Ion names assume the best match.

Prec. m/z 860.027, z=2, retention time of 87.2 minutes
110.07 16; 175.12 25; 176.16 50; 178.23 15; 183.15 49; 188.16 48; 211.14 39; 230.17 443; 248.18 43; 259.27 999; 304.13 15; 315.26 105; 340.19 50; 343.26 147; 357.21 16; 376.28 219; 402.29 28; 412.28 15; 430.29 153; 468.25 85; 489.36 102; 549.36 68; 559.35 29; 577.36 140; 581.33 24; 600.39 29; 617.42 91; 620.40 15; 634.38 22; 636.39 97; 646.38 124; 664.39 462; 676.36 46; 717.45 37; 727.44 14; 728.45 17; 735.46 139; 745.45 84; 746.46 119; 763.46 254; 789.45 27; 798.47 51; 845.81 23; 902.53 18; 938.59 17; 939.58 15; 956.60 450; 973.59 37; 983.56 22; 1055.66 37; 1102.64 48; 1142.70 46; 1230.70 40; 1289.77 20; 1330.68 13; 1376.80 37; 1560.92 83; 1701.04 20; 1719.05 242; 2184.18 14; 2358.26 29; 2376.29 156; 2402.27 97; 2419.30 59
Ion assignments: 376.28 (y1 +K(tmt)), 489.36 (y2 +I), 617.42 (y3 +Q), 746.46 (y4 +E), 956.60 (y6 +PI), 1055.66 (y7 +V), 1142.70 (y8 +S), 1289.77 (y9 +F), 1376.80 (y10 +S), 343.26 (b1 +(tmt)-L), 430.29 (b2 +S), 577.36 (b3 +F), 664.39 (b4 +S), 763.46 (b5 +V), 973.59 (b7 +PI), 1102.64 (b8 +E), 1230.70 (b9 +Q), 600.39 (y3-NH3), 728.45 (y4-H2O), 938.59 (y6-H2O), 939.58 (y6-NH3), 412.28 (b2-H2O), 559.35 (b3-H2O), 646.38 (b4-H2O), 745.45 (b5-H2O), 315.26 (a1), 402.29 (a2), 549.36 (a3), 636.39 (a4), 735.46 (a5), 1719.05 (prec), 183.15 (int(PI-CO)), 211.14 (int(PI)), 340.19 (int(PIE)), 468.25 (int(PIEQ)), 581.33 (int(PIEQI)), 230.17 (whole tag)
Proposed peptide: (tmt)-LSFSVPIEQIK(tmt) - 99%
Chemical formula: C75[13C]8H137N15[15N]2O21
Protein match: Putative aspartate aminotransferase YhdR (yhdR, O07587)
Position in protein: 369-379
Protein's organism: Bacillus subtilis
Stretches of unproven order: P6-I7

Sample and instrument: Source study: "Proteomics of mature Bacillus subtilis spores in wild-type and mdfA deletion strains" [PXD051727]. This sample is of Bacillus subtilis PY79 origin. The sample: strain: PY79; material: mature spores; extract: high pH reversed-phase peptide fraction; fraction: 7. Proteolysis: trypsin. Spectra from Orbitrap Fusion.